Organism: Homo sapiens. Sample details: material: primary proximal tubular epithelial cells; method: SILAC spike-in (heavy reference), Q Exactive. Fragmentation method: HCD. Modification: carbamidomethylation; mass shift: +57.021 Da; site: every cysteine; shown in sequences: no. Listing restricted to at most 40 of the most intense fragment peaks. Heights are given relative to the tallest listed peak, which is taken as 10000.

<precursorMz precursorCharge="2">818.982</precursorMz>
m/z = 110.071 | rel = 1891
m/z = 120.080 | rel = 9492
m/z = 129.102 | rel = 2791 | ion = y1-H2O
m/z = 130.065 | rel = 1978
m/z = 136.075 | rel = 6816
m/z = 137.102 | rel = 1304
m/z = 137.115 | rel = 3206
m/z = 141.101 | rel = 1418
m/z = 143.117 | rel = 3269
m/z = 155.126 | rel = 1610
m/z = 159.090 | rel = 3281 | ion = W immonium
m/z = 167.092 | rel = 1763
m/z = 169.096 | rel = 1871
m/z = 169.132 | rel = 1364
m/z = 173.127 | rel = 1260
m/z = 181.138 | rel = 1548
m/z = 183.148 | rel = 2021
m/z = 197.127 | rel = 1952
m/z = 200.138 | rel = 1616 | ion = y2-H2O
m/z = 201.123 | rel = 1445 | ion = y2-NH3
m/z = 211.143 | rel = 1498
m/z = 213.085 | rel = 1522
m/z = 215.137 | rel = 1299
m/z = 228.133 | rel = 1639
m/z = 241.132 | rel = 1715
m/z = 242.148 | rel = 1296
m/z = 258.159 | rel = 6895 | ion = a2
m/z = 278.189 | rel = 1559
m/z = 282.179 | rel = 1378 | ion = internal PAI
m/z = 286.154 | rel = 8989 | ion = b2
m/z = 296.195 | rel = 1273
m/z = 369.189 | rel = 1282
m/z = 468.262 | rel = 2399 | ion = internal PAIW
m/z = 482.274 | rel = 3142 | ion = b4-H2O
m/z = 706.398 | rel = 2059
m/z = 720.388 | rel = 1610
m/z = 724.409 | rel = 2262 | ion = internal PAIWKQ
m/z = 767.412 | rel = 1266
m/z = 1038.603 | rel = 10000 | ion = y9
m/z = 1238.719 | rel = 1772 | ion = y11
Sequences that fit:
* WVLTVPAIWKQPAK (confidence 0.40)
* WVITVPAIWKQPAK (confidence 0.20)
The sequence fits with Ile and with Leu.